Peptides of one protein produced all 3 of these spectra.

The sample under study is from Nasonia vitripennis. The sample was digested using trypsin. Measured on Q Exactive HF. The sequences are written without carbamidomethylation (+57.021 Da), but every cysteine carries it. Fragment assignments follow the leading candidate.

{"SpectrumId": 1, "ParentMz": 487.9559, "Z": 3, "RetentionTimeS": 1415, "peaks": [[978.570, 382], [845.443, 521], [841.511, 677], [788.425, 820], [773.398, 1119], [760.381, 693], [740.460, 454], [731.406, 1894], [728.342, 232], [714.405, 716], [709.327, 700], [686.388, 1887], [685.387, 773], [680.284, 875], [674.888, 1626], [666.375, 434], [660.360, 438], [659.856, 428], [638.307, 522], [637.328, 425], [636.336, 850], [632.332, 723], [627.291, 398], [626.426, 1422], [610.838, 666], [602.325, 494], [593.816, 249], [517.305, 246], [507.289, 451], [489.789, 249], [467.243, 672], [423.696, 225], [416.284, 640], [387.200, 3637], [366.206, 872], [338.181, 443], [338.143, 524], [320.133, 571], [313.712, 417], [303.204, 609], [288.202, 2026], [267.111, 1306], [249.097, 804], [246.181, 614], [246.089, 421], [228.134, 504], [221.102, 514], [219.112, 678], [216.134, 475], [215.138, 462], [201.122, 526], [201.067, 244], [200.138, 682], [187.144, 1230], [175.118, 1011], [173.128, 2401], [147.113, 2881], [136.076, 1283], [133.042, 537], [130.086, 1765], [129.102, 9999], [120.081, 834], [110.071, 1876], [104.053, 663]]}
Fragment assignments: [(110.071, "imm H"), (129.102, "y1-H2O+"), (130.086, "y1-NH3+"), (147.113, "y1+"), (246.181, "y2+"), (303.204, "y3+"), (313.712, "y6++"), (416.284, "y4+"), (467.243, "b8++"), (489.789, "y9++"), (602.325, "y11-NH3++"), (610.838, "y11++"), (626.426, "y6+"), (666.375, "y12-NH3++"), (674.888, "y12++"), (740.460, "y7+"), (841.511, "y8+"), (978.570, "y9+")]
Peptide candidates:
1) IKNQHTNPLLGVK | very strong

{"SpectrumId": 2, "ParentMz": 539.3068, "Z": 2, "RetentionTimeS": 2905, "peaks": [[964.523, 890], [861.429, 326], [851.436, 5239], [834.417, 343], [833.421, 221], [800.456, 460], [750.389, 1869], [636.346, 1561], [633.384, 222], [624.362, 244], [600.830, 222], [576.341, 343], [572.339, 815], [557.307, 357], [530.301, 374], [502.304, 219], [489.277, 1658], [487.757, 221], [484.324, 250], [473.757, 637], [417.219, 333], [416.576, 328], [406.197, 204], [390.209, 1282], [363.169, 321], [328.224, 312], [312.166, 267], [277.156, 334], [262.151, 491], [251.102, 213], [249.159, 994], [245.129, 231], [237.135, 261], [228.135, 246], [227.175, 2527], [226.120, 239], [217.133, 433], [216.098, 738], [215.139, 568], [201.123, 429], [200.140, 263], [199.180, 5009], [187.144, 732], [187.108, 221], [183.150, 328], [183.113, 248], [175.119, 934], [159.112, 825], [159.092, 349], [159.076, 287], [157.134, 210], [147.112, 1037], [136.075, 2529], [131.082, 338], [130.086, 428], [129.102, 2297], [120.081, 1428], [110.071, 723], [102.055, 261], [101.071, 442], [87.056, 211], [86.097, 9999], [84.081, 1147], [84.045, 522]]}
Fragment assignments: [(84.045, "imm Q-NH3"), (86.097, "imm L/I"), (87.056, "imm N"), (101.071, "imm Q"), (120.081, "imm F"), (175.119, "y1+"), (187.144, "internal LT-CO"), (199.180, "a2+"), (200.140, "internal VQ-CO"), (215.139, "internal LT"), (216.098, "internal TN"), (227.175, "b2+"), (228.135, "internal VQ"), (262.151, "y2+"), (328.224, "b3+"), (363.169, "internal TNF"), (390.209, "y3+"), (417.219, "y7-H2O++"), (473.757, "y8-H2O++"), (489.277, "y4+"), (530.301, "precursor-H2O++"), (636.346, "y5+"), (750.389, "y6+"), (833.421, "y7-H2O+"), (834.417, "y7-NH3+"), (851.436, "y7+"), (964.523, "y8+")]
Peptide candidates:
1) ILTNFVQSR | very strong

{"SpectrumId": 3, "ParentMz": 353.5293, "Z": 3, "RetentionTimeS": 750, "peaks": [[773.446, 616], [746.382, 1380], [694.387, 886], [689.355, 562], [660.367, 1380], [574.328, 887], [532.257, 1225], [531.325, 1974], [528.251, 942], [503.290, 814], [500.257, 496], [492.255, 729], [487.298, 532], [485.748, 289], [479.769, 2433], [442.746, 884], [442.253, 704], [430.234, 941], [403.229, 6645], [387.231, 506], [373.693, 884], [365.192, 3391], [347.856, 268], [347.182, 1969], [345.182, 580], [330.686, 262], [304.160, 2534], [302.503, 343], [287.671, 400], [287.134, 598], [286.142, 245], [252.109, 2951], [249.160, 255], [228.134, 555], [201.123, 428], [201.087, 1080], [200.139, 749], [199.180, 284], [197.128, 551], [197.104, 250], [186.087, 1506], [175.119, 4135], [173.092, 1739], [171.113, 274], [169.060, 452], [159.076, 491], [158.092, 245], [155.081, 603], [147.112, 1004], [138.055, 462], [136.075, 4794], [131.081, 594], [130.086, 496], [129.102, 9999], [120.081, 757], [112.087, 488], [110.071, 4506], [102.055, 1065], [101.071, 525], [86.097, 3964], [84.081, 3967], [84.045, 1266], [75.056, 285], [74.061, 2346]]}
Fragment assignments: [(84.045, "imm E-H2O"), (84.081, "imm K-NH3"), (86.097, "imm L/I"), (102.055, "imm E"), (110.071, "imm H"), (112.087, "imm R-NH3"), (136.075, "imm Y"), (158.092, "y1-NH3+"), (175.119, "y1+"), (200.139, "internal NI-CO"), (228.134, "internal NI"), (252.109, "b2+"), (287.134, "y2-NH3+"), (304.160, "y2+"), (347.182, "b3-H2O+"), (347.856, "precursor-NH3+++"), (365.192, "b3+"), (403.229, "y3+"), (500.257, "a4+"), (528.251, "b4+"), (531.325, "y4+"), (694.387, "y5+")]
Peptide candidates:
1) HNIYKVER | very strong

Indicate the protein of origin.
Vitellogenin domain-containing protein (A0A7M7GF21).

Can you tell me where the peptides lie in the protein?
IKNQHTNPLLGVK (190-202), ILTNFVQSR (788-796), HNIYKVER (834-841).

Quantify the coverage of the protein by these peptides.
covered=30; length=879 residues; coverage=3%